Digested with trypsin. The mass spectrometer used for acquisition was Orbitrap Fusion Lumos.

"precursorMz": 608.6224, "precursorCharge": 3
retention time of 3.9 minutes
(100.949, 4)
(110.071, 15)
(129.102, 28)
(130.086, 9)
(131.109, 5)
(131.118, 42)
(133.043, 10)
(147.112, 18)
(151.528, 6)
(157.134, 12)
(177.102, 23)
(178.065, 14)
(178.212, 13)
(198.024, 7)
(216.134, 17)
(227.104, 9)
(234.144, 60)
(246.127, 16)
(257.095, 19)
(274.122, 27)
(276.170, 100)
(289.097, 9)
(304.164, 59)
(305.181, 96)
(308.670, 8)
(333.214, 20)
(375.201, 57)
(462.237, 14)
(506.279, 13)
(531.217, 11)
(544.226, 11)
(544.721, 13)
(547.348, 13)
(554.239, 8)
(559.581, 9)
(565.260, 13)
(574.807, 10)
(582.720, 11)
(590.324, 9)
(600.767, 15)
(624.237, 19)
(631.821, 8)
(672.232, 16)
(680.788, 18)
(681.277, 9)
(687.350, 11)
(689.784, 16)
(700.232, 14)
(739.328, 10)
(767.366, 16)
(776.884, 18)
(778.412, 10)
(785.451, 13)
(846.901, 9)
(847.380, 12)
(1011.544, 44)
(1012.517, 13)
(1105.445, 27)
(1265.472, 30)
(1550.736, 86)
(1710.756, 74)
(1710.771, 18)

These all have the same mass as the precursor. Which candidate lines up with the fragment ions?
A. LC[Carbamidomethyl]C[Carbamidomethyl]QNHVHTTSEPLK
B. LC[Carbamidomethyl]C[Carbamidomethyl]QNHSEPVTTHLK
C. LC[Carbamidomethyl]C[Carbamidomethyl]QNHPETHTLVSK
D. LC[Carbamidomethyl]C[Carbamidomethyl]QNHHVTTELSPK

LC[Carbamidomethyl]C[Carbamidomethyl]QNHPETHTLVSK, labeled C. Matched b and y ion counts: 8 for A, 8 for B, 13 for C and 8 for D.

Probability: 99%
Annotation: 110.071 imm(H); 129.102 y1-H2O; 130.086 y1-NH3; 133.043 imm(C(cam)); 147.112 y1; 216.134 y2-H2O; 234.144 y2; 246.127 a2; 274.122 b2; 333.214 y3; 506.279 y9^2; 547.348 y5; 574.807 y10^2; 631.821 y11^2; 680.788 b11-H2O^2; 681.277 b11-NH3^2; 687.350 y12-NH3^2; 689.784 b11^2; 767.366 y13-NH3^2; 785.451 y7; 847.380 y14-NH3^2; 1011.544 y9; 1550.736 y13; 1710.771 y14